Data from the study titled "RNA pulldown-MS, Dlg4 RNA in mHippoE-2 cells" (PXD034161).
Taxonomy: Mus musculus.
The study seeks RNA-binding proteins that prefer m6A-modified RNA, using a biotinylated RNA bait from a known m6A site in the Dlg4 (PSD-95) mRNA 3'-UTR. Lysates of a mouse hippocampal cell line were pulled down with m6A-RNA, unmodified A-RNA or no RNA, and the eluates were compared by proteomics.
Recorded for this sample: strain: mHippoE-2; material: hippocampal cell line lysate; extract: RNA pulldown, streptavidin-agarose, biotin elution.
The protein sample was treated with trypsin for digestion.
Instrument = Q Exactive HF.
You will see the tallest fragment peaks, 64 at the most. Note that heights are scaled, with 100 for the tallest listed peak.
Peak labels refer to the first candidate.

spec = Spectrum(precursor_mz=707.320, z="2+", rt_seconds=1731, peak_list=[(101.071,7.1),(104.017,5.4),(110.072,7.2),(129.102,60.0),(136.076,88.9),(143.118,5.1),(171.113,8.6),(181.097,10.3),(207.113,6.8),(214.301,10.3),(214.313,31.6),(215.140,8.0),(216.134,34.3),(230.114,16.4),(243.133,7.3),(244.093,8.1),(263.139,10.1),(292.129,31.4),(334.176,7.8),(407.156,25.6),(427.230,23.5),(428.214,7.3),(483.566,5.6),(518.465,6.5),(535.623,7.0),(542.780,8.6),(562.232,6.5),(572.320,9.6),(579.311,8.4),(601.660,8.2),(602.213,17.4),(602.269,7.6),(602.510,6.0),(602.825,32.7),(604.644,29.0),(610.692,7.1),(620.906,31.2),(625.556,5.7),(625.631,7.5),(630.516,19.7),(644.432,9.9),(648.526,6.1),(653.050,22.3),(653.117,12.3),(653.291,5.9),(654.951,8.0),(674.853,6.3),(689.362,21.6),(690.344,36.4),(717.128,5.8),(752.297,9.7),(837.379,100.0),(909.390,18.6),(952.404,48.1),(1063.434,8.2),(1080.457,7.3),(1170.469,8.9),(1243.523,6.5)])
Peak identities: 653.291 [y6], 837.379 [y8 +PS], 952.404 [y9 +D], 1080.457 [y10 +Q], 1243.523 [y11 +Y], 171.113 [b2 +VA], 334.176 [b3 +Y], 129.102 [y1-H2O], 216.134 [y2-H2O], 1063.434 [y10-NH3], 143.118 [a2], 407.156 [internal-YQD], 101.071 [imm(Q)], 136.076 [imm(Y)]
First choice: VAYQDPSTGC(+57.02)TSK
Estimated confidence: 0.90
Modifications: carbamidomethylation on C10; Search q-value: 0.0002; Protein's organism: Mus musculus; Residues the ladder does not order: V1-A2, P6-S7, T8-K13